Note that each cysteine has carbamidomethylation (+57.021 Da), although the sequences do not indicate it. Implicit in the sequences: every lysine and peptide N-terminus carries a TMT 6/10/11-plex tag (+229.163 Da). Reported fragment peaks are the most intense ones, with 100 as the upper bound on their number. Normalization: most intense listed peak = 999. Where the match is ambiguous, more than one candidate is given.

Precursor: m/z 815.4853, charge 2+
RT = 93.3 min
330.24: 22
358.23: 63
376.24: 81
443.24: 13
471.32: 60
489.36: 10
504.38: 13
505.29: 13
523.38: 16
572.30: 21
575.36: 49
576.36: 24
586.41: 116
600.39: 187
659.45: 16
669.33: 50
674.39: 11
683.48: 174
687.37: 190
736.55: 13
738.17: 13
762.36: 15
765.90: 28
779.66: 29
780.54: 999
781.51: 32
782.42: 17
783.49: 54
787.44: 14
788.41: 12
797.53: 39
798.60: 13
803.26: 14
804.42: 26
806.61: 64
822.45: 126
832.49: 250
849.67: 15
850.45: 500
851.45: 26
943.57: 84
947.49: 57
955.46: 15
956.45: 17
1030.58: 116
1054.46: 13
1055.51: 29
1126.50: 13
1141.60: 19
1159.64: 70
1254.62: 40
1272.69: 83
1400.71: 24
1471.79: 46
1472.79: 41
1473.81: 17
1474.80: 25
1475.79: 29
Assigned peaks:
376.24,y1
489.36,y2
586.41,y3
683.48,y4
780.54,y5
943.57,y6
1030.58,y7
1159.64,y8
1272.69,y9
600.39,b3
687.37,b4
850.45,b5
947.49,b6
669.33,b4-H2O
832.49,b5-H2O
330.24,a1
572.30,a3
822.45,a5
806.61,precursor-H2O 2+
781.51,y5 M+1
851.45,b5 M+1
Best match: QLESYPPPLK (firm)
Modified residues: only the fixed ones
Molecular formula: C71[13C]8H126N14[15N]2O20
Calculated monoisotopic mass: 1628.9543 Da
Backbone bonds with an ion: 9 of 9
Measured neutral mass: 1628.956 Da
Residues the ladder does not order: none

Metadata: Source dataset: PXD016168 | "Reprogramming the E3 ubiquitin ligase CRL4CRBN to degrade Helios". Organism of origin: Homo sapiens. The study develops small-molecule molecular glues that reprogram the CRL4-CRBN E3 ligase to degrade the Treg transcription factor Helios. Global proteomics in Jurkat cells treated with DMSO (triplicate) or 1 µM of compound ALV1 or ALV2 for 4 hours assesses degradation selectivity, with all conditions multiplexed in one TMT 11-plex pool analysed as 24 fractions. Recorded for this sample: run type: fraction series; strain: Jurkat; material: cells; health: T-cell acute lymphoblastic leukemia cell line; time: 4 hours; tmt channels: vehicle (DMSO) x3, ALV1 1 µM, ALV2 1 µM; fraction: 5. Peptides were produced with trypsin as the protease. Instrument = Orbitrap Fusion Lumos; fragmentation = CID. Fragment tolerance: 0.5 m/z.